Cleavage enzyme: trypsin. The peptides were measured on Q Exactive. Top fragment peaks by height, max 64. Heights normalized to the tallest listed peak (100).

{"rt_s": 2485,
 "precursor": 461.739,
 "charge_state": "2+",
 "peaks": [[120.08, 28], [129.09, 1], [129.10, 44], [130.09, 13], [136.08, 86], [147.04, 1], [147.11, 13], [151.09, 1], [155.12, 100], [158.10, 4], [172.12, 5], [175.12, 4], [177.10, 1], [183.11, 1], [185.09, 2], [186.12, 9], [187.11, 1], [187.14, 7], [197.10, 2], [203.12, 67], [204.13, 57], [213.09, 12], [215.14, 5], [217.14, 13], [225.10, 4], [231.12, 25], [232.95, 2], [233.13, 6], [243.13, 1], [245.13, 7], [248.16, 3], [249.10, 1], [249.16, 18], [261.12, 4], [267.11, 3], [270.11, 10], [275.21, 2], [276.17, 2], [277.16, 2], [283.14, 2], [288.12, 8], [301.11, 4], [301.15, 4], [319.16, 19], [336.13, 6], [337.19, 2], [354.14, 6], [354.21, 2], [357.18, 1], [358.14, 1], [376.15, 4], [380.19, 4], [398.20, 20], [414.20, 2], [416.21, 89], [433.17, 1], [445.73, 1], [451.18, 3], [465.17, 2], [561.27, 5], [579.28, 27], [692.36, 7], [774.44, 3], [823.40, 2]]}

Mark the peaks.
147.11 is y1 +K, 204.13 is y2 +G, 319.16 is y3 +D, 416.21 is y4 +P, 579.28 is y5 +Y, 692.36 is y6 +I, 823.40 is y7 +M, 231.12 is b2 +VM, 129.10 is y1-18, 130.09 is y1-17, 186.12 is y2-18, 187.11 is y2-17, 301.15 is y3-18, 398.20 is y4-18, 561.27 is y5-18, 203.12 is a2, 185.09 is PD-28 internal, 213.09 is PD internal, 217.14 is MI-28 internal, 233.13 is YP-28 internal, 245.13 is MI internal, 249.16 is IY-28 internal, 261.12 is YP internal, 270.11 is PDG internal, 277.16 is IY internal, 376.15 is YPD internal, 433.17 is YPDG internal, 136.08 is Y immonium

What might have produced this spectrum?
{"VMIYPDGK": "almost certain, 99%"}

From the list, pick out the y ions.
y1, y2, y3, y4, y5, y6 and y7.